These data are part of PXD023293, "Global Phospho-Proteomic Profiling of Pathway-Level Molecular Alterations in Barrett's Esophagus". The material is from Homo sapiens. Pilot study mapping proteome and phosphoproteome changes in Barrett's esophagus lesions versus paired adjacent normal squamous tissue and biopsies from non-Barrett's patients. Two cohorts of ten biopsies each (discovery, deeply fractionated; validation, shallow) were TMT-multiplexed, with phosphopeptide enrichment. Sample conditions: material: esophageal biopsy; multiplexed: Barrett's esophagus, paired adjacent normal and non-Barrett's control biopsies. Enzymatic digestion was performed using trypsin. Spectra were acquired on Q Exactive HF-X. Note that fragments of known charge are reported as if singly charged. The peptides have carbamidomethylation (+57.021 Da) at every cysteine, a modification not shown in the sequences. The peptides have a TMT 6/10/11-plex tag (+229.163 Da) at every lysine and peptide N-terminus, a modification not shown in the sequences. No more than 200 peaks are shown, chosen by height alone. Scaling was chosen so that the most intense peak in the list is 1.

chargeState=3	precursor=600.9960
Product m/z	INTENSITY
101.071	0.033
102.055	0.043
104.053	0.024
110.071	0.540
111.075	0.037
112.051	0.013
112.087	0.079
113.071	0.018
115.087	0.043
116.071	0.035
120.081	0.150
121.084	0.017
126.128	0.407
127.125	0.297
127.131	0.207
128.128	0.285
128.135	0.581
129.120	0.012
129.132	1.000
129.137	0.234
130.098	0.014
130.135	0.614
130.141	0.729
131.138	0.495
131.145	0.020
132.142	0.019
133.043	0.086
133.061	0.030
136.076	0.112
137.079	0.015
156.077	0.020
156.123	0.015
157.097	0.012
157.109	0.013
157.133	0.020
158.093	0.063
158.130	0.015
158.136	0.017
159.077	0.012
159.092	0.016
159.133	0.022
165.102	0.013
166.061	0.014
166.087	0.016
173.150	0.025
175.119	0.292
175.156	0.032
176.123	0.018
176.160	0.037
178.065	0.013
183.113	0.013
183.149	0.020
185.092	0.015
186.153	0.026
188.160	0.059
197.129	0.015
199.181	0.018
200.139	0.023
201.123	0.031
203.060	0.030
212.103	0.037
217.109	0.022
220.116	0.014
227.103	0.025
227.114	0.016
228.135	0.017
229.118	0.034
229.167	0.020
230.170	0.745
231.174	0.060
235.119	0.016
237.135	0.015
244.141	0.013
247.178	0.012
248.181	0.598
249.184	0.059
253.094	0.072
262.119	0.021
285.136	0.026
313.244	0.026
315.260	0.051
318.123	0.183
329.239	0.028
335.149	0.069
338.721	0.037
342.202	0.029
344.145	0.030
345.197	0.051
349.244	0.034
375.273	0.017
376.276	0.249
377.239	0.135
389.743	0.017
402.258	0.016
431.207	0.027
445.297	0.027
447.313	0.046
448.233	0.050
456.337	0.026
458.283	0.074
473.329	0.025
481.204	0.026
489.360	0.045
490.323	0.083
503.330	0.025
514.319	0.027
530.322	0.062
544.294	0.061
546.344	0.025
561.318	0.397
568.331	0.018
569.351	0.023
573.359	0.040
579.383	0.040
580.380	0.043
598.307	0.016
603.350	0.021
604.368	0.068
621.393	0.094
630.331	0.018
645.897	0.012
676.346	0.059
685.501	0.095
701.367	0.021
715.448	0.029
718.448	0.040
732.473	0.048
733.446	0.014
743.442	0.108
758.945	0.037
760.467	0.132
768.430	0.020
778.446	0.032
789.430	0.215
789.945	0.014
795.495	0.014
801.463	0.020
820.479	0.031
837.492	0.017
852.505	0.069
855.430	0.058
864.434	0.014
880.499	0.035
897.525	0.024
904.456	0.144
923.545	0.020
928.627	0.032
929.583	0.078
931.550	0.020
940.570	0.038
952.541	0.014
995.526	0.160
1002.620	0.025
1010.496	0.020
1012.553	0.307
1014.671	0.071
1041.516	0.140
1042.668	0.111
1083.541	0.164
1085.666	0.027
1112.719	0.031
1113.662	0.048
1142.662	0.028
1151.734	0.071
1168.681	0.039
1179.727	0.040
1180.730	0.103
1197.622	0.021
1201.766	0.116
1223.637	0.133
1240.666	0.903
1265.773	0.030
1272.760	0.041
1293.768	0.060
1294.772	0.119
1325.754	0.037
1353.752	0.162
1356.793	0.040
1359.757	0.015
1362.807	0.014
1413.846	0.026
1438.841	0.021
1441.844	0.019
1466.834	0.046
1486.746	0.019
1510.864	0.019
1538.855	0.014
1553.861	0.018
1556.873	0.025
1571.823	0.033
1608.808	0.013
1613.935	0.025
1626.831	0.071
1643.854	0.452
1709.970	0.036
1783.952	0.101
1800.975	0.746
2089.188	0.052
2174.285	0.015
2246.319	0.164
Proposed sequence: FLNRHDLDLICR
Conf.: confident
Competing matches: nothing close
Formula: C76[13C]4H130N23[15N]O21S
Matched intensity: 66%
Bonds covered: 11 of 11
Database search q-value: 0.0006
Protein: Serine/threonine-protein phosphatase PP1-beta catalytic subunit (PPP1CB, P62140)
Protein positions: 234-245
Organism: Homo sapiens
Order not shown by the fragments: none
Marked peaks: immonium H = 110.071; immonium H 13C = 111.075; immonium R-NH3 = 112.087; immonium F = 120.081; immonium F 13C = 121.084; reporter ion = 126.128; reporter ion = 127.125; reporter ion = 127.131; reporter ion = 128.128; reporter ion = 128.135; reporter ion = 129.132; reporter ion = 129.137; reporter ion = 130.135; reporter ion = 130.141; reporter ion = 131.138; reporter ion = 131.145; reporter ion 13C = 132.142; immonium C(cam) = 133.043; y1-H2O = 157.109; y1-NH3 = 158.093; y1 = 175.119; y1 13C = 176.123; internal-LN-CO = 200.139; internal-DL-CO = 201.123; internal-LN = 228.135; internal-DL = 229.118; whole tag = 230.170; whole tag 13C = 231.174; internal-HD = 253.094; y2-NH3 = 318.123; y2 = 335.149; internal-LDL = 342.202; internal-DLD = 344.145; a1 = 349.244; b1 = 377.239; y3-NH3 = 431.207; y3 = 448.233; internal-HDLD = 481.204; b2 = 490.323; y4-NH3 = 544.294; y4 = 561.318; b3 = 604.368; y5 = 676.346; a4 = 732.473; b4-NH3 = 743.442; b4 = 760.467; y6 = 789.430; b5-NH3 = 880.499; b5 = 897.525; y7 = 904.456; b6-NH3 = 995.526; b6 = 1012.553; y8 = 1041.516; y9 = 1197.622; b8-NH3 = 1223.637; b8 = 1240.666; a9 = 1325.754; b9 = 1353.752; a10 = 1438.841; b10 = 1466.834; precursor = 1800.975